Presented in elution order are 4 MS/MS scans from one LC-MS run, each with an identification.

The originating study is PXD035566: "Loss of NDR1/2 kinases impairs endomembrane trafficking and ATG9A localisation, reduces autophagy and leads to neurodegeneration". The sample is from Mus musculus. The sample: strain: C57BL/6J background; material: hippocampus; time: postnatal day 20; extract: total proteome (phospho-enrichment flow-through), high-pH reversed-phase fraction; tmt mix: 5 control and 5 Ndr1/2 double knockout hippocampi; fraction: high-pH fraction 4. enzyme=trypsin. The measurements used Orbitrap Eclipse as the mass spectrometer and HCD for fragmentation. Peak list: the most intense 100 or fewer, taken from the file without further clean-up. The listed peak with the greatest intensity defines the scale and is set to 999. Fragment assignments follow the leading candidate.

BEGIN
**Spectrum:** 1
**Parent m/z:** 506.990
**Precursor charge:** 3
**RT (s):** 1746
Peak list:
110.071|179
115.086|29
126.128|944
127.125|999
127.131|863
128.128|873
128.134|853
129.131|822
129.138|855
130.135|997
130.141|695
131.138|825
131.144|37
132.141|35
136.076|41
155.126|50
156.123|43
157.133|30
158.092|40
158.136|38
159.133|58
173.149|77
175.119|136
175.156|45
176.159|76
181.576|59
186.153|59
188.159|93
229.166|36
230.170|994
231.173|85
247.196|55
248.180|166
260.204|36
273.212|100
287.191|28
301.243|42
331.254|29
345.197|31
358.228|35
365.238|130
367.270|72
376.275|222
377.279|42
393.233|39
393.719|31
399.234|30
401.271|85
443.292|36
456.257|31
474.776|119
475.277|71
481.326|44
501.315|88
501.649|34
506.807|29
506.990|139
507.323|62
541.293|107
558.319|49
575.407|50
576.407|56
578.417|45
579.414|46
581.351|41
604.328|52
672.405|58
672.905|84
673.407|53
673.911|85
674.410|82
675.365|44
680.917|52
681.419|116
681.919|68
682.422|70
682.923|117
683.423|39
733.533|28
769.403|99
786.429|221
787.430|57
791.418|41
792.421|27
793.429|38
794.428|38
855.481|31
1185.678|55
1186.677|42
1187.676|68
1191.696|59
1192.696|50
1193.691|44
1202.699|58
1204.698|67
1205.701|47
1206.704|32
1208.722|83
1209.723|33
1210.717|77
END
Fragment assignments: tag reporter 126.128; tag reporter 127.125; tag reporter 127.131; tag reporter 128.128; tag reporter 128.134; tag reporter 129.131; tag reporter 129.138; tag reporter 130.135; tag reporter 130.141; tag reporter 131.138; tag reporter 131.144; tag reporter isotope 132.141; whole tag 230.170; whole tag isotope 231.173; b1+ 287.191; y2++ 367.270; y1+ 376.275; y1+ isotope 377.279; b5++ 393.719; b2+ 443.292; y4++ 481.326; precursor-NH3+++ 501.315; precursor-NH3+++ isotope 501.649; precursor+++ 506.990; precursor+++ isotope 507.323; b3-NH3+ 541.293; b3+ 558.319; y2+ 733.533; b5-NH3+ 769.403; b5+ 786.429; b5+ isotope 787.430
Best match: [+229.1629]-GRDLDK[+229.1629]K[+229.1629]
Probability: 0.98
Could also be: none close
Chemical formula: C58[13C]12H122N15[15N]3O18
Neutral mass: 1517.948 Da

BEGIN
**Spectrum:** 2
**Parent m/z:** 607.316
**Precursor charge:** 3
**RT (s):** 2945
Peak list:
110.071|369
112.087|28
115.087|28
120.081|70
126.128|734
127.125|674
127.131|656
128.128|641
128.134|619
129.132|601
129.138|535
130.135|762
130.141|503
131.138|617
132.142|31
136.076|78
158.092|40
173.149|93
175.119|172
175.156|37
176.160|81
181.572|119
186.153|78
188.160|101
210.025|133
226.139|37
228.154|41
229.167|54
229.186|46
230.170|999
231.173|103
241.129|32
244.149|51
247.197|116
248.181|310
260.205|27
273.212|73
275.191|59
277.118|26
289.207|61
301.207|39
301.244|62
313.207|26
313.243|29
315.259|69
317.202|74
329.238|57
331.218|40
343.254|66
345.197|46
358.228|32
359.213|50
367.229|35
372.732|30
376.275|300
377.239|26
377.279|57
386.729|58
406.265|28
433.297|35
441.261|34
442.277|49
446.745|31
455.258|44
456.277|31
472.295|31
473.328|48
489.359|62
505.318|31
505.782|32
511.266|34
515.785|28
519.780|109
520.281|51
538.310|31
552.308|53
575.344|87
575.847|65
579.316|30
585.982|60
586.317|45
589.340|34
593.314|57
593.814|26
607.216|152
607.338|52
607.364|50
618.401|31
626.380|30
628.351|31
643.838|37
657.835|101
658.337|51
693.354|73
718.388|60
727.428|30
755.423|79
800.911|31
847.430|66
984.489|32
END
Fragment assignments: Imm-H 110.071; Imm-R-NH3 112.087; Imm-F 120.081; tag reporter 126.128; tag reporter 127.125; tag reporter 127.131; tag reporter 128.128; tag reporter 128.134; tag reporter 129.132; tag reporter 129.138; tag reporter 130.135; tag reporter 130.141; tag reporter 131.138; tag reporter isotope 132.142; y1-NH3+ 158.092; y1+ 175.119; whole tag 230.170; whole tag isotope 231.173; a1+ 289.207; b1+ 317.202; b5++ 386.729; y4-CH4SO+ 442.277; b6-NH3++ 446.745; b6++ 455.258; b2-NH3+ 456.277; b7-NH3++ 511.266; b7++ 519.780; b7++ isotope 520.281; precursor-CH4SO+++ 585.982; precursor-CH4SO+++ isotope 586.317; b8++ 593.314; b8++ isotope 593.814; b4-NH3+ 626.380; b9++ 657.835; b9++ isotope 658.337; b10++ 693.354; y6-CH4SO+ 718.388; b5-NH3+ 755.423; y7-CH4SO+ 847.430; y8-CH4SO+ 984.489
Best match: [+229.1629]-SRLGEHEFEALM[+15.9949]R
Probability: 0.99
Could also be: none close
Chemical formula: C75[13C]4H127N22[15N]O24S
Neutral mass: 1818.926 Da

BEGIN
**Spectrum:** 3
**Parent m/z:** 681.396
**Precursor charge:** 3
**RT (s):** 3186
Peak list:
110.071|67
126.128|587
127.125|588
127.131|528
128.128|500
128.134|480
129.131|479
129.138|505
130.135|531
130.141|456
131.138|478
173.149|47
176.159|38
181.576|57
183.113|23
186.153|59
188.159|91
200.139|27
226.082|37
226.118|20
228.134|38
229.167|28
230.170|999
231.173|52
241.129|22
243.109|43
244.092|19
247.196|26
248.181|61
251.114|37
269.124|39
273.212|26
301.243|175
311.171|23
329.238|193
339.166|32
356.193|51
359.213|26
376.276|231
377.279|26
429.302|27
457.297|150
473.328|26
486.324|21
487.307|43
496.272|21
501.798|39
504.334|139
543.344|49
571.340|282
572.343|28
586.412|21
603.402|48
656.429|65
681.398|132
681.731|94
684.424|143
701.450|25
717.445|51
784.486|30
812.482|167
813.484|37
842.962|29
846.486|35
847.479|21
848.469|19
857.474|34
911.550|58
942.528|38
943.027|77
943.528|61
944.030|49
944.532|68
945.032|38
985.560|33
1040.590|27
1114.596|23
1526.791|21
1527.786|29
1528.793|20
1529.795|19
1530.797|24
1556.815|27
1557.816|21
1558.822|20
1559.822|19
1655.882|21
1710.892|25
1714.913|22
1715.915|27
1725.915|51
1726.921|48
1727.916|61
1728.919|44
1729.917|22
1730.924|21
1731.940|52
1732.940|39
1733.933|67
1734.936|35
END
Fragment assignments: tag reporter 126.128; tag reporter 127.125; tag reporter 127.131; tag reporter 128.128; tag reporter 128.134; tag reporter 129.131; tag reporter 129.138; tag reporter 130.135; tag reporter 130.141; tag reporter 131.138; whole tag 230.170; whole tag isotope 231.173; a1+ 301.243; b1+ 329.238; internal-QNL 356.193; y1+ 376.276; y1+ isotope 377.279; a2+ 429.302; b2+ 457.297; y2-H2O+ 486.324; y2-NH3+ 487.307; y6++ 501.798; y2+ 504.334; a3+ 543.344; b3+ 571.340; b3+ isotope 572.343; y3+ 603.402; a4+ 656.429; precursor+++ 681.398; precursor+++ isotope 681.731; b4+ 684.424; y4+ 717.445; a5+ 784.486; b5+ 812.482; b5+ isotope 813.484; y5+ 846.486; y12-H2O++ 848.469; y12++ 857.474; b6+ 911.550; y6-NH3+ 985.560; b7+ 1040.590; y7-NH3+ 1114.596
Best match: [+229.1629]-VQNLQVERENVQK[+229.1629]
Probability: 0.99
Could also be: none close
Chemical formula: C82[13C]8H154N24[15N]2O27
Neutral mass: 2041.166 Da

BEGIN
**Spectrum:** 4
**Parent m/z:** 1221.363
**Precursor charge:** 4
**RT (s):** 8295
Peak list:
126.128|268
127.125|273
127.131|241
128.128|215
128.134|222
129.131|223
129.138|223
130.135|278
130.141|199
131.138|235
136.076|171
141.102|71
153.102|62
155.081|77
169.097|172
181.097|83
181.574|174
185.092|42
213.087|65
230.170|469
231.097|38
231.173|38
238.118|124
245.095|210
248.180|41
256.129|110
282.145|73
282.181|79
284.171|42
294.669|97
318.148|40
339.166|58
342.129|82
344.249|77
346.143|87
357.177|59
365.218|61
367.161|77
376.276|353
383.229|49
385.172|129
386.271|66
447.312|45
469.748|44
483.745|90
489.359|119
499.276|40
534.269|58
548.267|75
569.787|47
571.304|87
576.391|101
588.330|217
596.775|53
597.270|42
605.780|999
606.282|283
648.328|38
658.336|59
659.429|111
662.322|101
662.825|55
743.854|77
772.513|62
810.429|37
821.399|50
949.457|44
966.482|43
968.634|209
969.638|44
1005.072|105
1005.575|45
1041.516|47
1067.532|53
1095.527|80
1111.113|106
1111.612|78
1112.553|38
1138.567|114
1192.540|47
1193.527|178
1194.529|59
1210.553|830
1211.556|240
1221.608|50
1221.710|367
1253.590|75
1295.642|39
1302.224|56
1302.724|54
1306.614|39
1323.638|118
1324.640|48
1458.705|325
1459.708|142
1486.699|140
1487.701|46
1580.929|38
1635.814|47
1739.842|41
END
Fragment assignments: tag reporter 126.128; tag reporter 127.125; tag reporter 127.131; tag reporter 128.128; tag reporter 128.134; tag reporter 129.131; tag reporter 129.138; tag reporter 130.135; tag reporter 130.141; tag reporter 131.138; Imm-Y 136.076; internal-PA-CO 141.102; internal-PG 155.081; internal-PA 169.097; internal-PD-CO 185.092; internal-PD 213.087; whole tag 230.170; internal-TE 231.097; whole tag isotope 231.173; internal-TPG-H2O 238.118; internal-PM[+15.9949] 245.095; internal-TPG 256.129; internal-PAL 282.181; b3++ 294.669; internal-PDE 342.129; internal-PM[+15.9949]T 346.143; internal-TPGT 357.177; y1+ 376.276; internal-PALT 383.229; internal-PGTE 385.172; b1+ 386.271; b6++ 483.745; y2+ 489.359; b7++ 548.267; b3-NH3+ 571.304; y3+ 576.391; b3+ 588.330; b8-H2O++ 596.775; b8++ 605.780; b8++ isotope 606.282; b4-NH3+ 658.336; y4-CH4SO+ 659.429; b9++ 662.322; b9++ isotope 662.825; b10++ 743.854; y5-CH4SO+ 772.513; b5-NH3+ 821.399; b6-NH3+ 949.457; b6+ 966.482; y7-CH4SO+ 968.634; y7-CH4SO+ isotope 969.638; a7+ 1067.532; b7+ 1095.527; b19++ 1192.540; b8-NH3+ 1193.527; b8-NH3+ isotope 1194.529; b8+ 1210.553; b8+ isotope 1211.556; a9+ 1295.642; b9-NH3+ 1306.614; b9+ 1323.638; b9+ isotope 1324.640; a10+ 1458.705; a10+ isotope 1459.708; b10+ 1486.699; b10+ isotope 1487.701; y13-CH4SO+ 1580.929
Best match: [+229.1629]-RSDSYQEDIYPM[+15.9949]TPGTEPALTPDEWLGGINRDPVLM[+15.9949]SLK[+229.1629]
Probability: 0.90
Could also be: none close
Chemical formula: C209[13C]8H339N51[15N]2O70S2
Neutral mass: 4881.423 Da